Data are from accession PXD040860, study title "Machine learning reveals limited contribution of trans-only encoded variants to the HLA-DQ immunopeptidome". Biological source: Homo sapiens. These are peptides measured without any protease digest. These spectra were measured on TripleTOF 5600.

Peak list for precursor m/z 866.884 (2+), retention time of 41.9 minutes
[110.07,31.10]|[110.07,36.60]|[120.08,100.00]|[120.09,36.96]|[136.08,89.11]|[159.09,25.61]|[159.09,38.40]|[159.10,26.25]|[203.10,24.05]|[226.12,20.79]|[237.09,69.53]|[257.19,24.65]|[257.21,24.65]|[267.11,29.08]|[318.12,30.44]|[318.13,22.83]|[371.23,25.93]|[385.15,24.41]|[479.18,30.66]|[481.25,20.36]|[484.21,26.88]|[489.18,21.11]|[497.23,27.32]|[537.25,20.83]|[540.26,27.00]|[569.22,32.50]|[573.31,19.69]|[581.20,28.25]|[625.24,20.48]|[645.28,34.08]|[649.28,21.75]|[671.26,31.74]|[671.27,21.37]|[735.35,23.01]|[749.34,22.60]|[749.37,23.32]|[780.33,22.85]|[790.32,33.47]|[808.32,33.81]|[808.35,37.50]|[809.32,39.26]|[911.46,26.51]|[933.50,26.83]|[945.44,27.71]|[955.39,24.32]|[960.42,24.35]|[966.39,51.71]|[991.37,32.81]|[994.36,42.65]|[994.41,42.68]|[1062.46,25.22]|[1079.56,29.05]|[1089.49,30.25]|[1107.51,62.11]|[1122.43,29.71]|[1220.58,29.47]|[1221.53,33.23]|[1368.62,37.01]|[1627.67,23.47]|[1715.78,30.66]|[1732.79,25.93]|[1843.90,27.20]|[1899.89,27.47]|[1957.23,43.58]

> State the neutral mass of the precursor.
The m/z less the proton mass (1.00728), all multiplied by 2, is 1731.753 Da.

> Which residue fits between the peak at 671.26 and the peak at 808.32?
The step is 137.06; histidine (H) has residue mass 137.06 and matches it.

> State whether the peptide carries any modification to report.
No, there is none to report.

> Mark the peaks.
imm. H = 110.07 | imm. F = 120.08 | imm. W = 159.09 | y_2 = 237.09 | b_3-18 = 385.15 | b_5 = 671.26 | a_6 = 780.33 | b_6-18 = 790.32 | b_6 = 808.32 | b_7 = 994.41 | b_8-18 = 1089.49 | b_8 = 1107.51 | b_9 = 1220.58 | p = 1732.79

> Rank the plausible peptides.
ESWMHHWLLFEMS
Assignment confidence: very strong, 99%